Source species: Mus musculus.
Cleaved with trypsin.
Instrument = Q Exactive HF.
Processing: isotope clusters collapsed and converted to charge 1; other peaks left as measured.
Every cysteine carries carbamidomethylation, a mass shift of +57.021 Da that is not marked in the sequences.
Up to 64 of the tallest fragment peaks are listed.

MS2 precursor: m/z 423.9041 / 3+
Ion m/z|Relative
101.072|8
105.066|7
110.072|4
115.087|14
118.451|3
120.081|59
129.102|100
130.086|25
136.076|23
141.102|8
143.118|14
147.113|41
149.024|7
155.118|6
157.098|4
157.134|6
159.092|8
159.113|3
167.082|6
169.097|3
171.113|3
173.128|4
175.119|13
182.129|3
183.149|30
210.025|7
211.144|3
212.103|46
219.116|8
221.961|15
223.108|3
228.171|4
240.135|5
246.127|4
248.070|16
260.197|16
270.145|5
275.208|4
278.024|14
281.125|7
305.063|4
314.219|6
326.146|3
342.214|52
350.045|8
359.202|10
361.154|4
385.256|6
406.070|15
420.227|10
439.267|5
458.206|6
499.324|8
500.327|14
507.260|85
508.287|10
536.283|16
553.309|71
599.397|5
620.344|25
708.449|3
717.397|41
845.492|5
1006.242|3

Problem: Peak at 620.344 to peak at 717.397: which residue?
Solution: Delta = 97.053; match: proline (P) (residue mass 97.053).

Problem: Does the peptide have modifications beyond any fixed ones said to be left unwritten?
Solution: No, none.

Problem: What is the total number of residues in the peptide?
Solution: 12 residues long.

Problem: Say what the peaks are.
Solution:
y1-H2O	129.102
y1-NH3	130.086
y1	147.113
VG internal	157.098
b2-NH3	211.144
PN internal	212.103
b2	228.171
SC internal	248.070
y2	260.197
a4	314.219
GGPN internal	326.146
b4	342.214
y6^2+	359.202
LSC internal	361.154
y3	420.227
b5	439.267
PLSC internal	458.206
y4	507.260
b6-NH3	536.283
b6	553.309
y5	620.344
y6	717.397

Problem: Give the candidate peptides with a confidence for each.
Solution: KVGGPNPLSCLK
P(correct): 99%

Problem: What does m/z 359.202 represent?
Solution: The ion y6^2+ accounts for m/z 359.202: the last 6 residues (PLSCLK), charge 2+.

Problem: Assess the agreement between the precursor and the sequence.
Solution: m/z (calc) = 423.9043; error = -0.5 ppm.

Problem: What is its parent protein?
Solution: rRNA-processing protein UTP23 homolog (Utp23, Q9CX11), residues 199 to 210.

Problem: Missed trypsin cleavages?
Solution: The peptide has 1, after K1.